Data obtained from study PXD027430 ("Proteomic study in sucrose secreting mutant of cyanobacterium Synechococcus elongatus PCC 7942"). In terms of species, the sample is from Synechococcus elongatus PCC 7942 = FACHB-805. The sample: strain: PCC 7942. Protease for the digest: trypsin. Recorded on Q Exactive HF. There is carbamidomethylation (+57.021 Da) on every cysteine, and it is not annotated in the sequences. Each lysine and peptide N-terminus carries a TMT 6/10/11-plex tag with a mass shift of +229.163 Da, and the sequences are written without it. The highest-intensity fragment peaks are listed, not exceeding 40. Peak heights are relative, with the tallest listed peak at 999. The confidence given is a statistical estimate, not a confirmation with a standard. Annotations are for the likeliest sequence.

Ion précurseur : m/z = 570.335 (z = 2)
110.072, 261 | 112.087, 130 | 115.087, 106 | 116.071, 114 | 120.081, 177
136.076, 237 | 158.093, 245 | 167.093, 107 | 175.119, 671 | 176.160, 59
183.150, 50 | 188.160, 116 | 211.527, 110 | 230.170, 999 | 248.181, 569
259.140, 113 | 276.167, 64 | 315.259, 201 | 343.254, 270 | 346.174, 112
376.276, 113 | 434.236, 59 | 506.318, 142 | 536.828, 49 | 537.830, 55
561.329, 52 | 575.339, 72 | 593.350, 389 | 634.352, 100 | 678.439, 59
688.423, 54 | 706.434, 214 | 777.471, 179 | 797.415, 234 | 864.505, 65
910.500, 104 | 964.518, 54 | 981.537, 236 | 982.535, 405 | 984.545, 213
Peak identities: 175.119: y1, 276.167: y2, 434.236: y4, 634.352: y6, 797.415: y7, 343.254: b1, 506.318: b2, 593.350: b3, 706.434: b4, 777.471: b5, 864.505: b6, 158.093: y1-17, 259.140: y2-17, 346.174: y3-17, 575.339: b3-18, 688.423: b4-18, 315.259: a1, 678.439: a4, 561.329: prec-18^2+, 112.087: R-17 immonium, 136.076: Y immonium, 230.170: tag ion
Rank 1: LYSIASTR
Certainty: high
Matched intensity: 62% | Bonds covered: 7 of 7 | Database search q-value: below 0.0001 | From protein: Ferredoxin--NADP reductase (Synpcc7942_0978, Q31PL1) | Location: 179-186 | Precursor neutral mass: 1138.655 Da